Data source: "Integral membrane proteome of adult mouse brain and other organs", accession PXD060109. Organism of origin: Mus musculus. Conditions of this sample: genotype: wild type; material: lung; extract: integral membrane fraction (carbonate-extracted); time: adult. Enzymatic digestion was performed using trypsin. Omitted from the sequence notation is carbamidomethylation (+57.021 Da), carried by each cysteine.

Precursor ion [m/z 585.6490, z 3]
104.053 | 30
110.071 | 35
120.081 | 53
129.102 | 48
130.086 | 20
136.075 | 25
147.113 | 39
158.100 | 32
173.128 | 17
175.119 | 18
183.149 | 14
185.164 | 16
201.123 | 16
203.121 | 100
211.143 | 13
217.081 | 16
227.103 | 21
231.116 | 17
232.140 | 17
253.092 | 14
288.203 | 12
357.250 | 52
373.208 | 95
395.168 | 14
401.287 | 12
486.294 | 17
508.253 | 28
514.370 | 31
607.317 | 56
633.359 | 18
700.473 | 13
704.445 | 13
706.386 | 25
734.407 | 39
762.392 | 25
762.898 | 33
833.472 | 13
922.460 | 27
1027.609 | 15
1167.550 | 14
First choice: EAHGIVVTDVTFLPEK
Estimated probability: 99%
Other contenders: none
PTMs: none
Chemical formula: C80H127N19O25
Calculated monoisotopic mass: 1753.9251 Da
Backbone bonds with an ion: 10 of 15
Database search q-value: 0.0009
Source protein: Guanine nucleotide-exchange factor SEC12 (Preb, Q9WUQ2)
Residues: 340-355
Protein's organism: Mus musculus
Order not fixed by the main ion series: E1-G4, T8-D9, P14-E15
Peaks accounted for: Imm-H at 110.071 | Imm-F at 120.081 | y1-H2O at 129.102 | y1-NH3 at 130.086 | y1 at 147.113 | int VT-CO at 173.128 | int LP-CO at 183.149 | int VT at 201.123 | int LP at 211.143 | int TD at 217.081 | int PE at 227.103 | y3 at 373.208 | b4 at 395.168 | y4 at 486.294 | b5 at 508.253 | b6 at 607.317 | y5 at 633.359 | b7 at 706.386 | y6 at 734.407 | y7 at 833.472 | b9 at 922.460